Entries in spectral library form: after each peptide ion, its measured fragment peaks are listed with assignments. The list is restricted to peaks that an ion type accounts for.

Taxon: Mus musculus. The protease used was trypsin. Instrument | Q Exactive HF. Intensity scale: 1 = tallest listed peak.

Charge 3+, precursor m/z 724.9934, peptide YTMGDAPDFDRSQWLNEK
[
101.071[0.06] [immonium Q]
104.053[0.25] [immonium M]
120.081[0.12] [immonium F]
129.102[0.27] [y1-H2O]
130.086[0.11] [y1-NH3]
136.075[1.00] [immonium Y]
147.112[0.23] [y1]
159.091[0.13] [immonium W]
187.071[0.05] [DA internal]
189.069[0.05] [MG internal]
213.086[0.05] [PD internal]
216.098[0.05] [SQ internal]
228.133[0.07] [LN internal]
237.123[0.67] [a2]
244.092[0.07] [NE internal]
247.107[0.24] [b2-H2O]
258.144[0.15] [y2-H2O]
265.117[0.30] [b2]
276.155[0.17] [y2]
304.096[0.18] [MGD internal]
373.171[0.10] [y3-NH3]
375.132[0.05] [MGDA internal]
390.197[0.25] [y3]
503.281[0.11] [y4]
661.826[0.13] [y10++]
689.362[0.07] [y5]
719.343[0.05] [y11++]
767.864[0.32] [y12++]
794.870[0.05] [y13-NH3++]
803.386[0.40] [y13++]
860.895[0.10] [y14++]
880.899[0.04] [y15-NH3++]
889.407[0.35] [y15++]
954.929[0.36] [y16++]
1005.452[0.09] [y17++]
1060.543[0.05] [y8]
]
Estimated confidence: almost certain, 99%